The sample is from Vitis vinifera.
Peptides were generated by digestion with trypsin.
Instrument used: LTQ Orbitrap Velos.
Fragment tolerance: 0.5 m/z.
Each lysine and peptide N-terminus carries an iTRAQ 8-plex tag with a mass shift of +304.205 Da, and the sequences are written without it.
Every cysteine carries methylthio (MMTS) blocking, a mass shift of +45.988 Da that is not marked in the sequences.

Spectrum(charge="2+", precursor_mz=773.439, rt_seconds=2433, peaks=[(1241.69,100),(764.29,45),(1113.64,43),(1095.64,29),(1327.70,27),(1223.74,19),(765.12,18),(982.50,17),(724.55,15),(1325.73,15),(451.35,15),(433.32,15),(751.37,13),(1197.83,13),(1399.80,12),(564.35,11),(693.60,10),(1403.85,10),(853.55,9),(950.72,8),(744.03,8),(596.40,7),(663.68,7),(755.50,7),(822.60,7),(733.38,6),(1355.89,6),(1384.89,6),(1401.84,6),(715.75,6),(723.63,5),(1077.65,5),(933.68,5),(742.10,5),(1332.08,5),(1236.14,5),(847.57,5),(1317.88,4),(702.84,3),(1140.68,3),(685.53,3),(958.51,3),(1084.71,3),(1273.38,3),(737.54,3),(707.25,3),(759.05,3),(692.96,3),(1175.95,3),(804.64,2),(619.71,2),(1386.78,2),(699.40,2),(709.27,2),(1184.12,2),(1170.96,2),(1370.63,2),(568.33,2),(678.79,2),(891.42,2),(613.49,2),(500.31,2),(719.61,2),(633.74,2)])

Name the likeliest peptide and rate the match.
1) QYQEELK (firm)

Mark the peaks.
  451.35 y1
  564.35 y2
  693.60 y3
  822.60 y4
  950.72 y5
  1113.64 y6
  433.32 b1
  596.40 b2
  724.55 b3
  853.55 b4
  982.50 b5
  1095.64 b6
  804.64 y4-H2O
  933.68 y5-NH3
  1077.65 b6-H2O
  568.33 a2
  764.29 p-H2O^2+

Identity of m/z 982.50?
m/z 982.50 is labelled b5, which refers to the first 5 residues (QYQEE), charge 1+.